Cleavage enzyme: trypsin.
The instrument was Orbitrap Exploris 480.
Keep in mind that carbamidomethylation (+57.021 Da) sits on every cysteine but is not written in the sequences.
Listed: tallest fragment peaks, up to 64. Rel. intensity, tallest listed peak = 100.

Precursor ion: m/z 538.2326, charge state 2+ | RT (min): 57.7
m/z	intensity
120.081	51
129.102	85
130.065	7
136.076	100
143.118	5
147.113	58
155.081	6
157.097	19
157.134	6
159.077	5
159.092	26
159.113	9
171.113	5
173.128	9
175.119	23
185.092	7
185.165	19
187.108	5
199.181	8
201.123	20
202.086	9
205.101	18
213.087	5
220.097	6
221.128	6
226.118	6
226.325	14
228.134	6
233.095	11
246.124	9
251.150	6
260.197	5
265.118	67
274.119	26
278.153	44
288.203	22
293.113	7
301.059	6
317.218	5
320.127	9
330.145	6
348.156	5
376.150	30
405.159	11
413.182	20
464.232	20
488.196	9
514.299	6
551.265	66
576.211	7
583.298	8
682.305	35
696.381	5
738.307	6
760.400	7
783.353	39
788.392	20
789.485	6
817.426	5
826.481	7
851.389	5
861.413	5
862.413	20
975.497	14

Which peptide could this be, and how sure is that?
EYTMSWMK (99%)

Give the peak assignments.
129.102 (y(1)-H2O), 136.076 (Y immonium), 147.113 (y(1)), 159.092 (W immonium), 205.101 (int TM-CO), 233.095 (int TM), 246.124 (int SW-CO), 265.118 (a(2)), 274.119 (int SW), 278.153 (y(2)), 293.113 (b(2)), 320.127 (int TMS), 376.150 (b(3)-H2O), 405.159 (int MSW), 464.232 (y(3)), 551.265 (y(4)), 682.305 (y(5)), 783.353 (y(6))

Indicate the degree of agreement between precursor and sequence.
The deviation from the calculated m/z of 538.2330 is -0.7 ppm.

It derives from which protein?
NAD-dependent protein deacetylase sirtuin-2 (Sirt2, Q5RJQ4), residues 166 to 173.

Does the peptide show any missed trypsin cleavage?
Missed sites: 0.